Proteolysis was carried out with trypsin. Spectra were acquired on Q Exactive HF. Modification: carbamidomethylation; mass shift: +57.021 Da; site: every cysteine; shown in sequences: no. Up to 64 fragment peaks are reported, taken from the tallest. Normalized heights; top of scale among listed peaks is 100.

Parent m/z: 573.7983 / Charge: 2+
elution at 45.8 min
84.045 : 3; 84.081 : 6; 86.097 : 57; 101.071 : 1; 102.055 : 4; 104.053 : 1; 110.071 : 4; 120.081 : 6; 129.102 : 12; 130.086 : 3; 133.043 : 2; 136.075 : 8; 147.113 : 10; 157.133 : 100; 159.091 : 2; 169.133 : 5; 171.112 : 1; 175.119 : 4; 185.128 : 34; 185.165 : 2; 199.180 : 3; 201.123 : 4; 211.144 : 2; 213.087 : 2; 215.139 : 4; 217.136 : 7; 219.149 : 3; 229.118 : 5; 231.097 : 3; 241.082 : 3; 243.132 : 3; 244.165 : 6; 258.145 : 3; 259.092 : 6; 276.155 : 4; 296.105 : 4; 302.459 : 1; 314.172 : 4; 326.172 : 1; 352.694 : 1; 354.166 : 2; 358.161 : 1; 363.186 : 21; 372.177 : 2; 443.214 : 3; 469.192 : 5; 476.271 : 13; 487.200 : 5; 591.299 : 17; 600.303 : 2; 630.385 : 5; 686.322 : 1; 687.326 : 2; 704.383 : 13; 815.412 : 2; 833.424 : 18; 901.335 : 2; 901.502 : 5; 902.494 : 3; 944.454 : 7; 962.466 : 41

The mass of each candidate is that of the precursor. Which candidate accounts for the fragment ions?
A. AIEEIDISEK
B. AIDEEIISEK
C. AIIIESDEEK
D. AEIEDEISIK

Best fit: A

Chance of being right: 0.99
Peaks accounted for: 147.113 y1, 276.155 y2, 363.186 y3, 476.271 y4, 591.299 y5, 704.383 y6, 352.694 y6^2, 833.424 y7, 962.466 y8, 185.128 b2, 314.172 b3, 443.214 b4, 129.102 y1-H2O, 130.086 y1-NH3, 258.145 y2-H2O, 815.412 y7-H2O, 944.454 y8-H2O, 157.133 a2, 201.123 internal IS, 215.139 internal IE-CO, 229.118 internal ID, 231.097 internal EE-CO, 241.082 internal EE-H2O, 243.132 internal IE, 259.092 internal EE, 354.166 internal IEE-H2O, 358.161 internal EID, 372.177 internal IEE, 487.200 internal EEID, 84.045 imm(E-H2O), 84.081 imm(K-NH3), 86.097 imm(L/I), 102.055 imm(E)